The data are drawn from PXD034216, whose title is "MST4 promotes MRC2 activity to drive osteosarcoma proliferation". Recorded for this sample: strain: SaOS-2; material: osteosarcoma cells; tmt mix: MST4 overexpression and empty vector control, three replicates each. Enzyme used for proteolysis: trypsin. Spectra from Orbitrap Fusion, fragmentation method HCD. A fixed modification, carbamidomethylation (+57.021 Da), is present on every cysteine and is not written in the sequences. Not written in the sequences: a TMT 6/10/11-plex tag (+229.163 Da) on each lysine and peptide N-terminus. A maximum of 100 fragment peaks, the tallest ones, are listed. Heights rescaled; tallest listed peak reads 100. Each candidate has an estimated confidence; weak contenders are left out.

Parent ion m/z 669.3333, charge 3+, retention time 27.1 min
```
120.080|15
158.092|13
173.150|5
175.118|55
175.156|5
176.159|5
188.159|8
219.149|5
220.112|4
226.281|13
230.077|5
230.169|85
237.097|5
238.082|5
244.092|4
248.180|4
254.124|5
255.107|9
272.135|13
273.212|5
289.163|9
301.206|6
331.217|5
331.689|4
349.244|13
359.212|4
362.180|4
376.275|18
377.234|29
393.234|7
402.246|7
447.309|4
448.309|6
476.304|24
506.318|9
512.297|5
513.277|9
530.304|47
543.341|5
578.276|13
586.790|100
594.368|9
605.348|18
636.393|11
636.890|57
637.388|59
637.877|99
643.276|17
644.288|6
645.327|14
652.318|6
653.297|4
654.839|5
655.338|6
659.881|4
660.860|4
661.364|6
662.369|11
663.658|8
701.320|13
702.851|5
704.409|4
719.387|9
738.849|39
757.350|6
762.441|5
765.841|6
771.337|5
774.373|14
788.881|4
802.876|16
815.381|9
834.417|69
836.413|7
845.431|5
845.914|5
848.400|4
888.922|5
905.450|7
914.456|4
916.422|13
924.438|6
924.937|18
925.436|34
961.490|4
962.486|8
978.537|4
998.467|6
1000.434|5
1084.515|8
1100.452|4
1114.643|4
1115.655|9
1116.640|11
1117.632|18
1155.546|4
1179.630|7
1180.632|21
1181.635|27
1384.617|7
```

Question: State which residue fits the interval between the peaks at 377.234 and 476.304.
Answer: The spacing of 99.070 matches valine (V), whose residue mass is 99.068.

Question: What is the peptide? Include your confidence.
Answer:
1) FVEGGDAGNREDQINR (99%)

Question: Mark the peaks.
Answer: 586.79 y10++, 230.17 intact tag, 834.42 b6+, 175.12 y1+, 530.30 y4+, 738.85 b12++, 377.23 b1+, 476.30 b2+, 605.35 b3+, 802.88 b13++, 120.08 Imm-F, 774.37 y6+, 645.33 y5+, 578.28 y10-NH3++, 158.09 y1-NH3+, 701.32 y13++, 272.14 y2-NH3+, 349.24 a1+, 662.37 b4+, 719.39 b5+, 289.16 y2+, 513.28 y4-NH3+, 815.38 y15++, 1084.52 y9-NH3+, 663.66 precursor-NH3+++, 962.49 b8+, 905.45 b7+, 1384.62 y13-NH3+, 402.25 y3+, 448.31 a2+, 765.84 y14++, 757.35 y6-NH3+, 230.08 int. GGD, 1155.55 y10-NH3+, 244.09 int. DQ

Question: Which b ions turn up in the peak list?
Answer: b1, b2, b3, b4, b5, b6, b7, b8, b12 and b13.

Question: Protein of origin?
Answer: Large ribosomal subunit protein uL30 (RPL7, P18124), residues 227 to 242.

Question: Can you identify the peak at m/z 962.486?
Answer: The ion b8+ gives the peak at m/z 962.486; it corresponds to the first 8 residues (FVEGGDAG), charge 1+.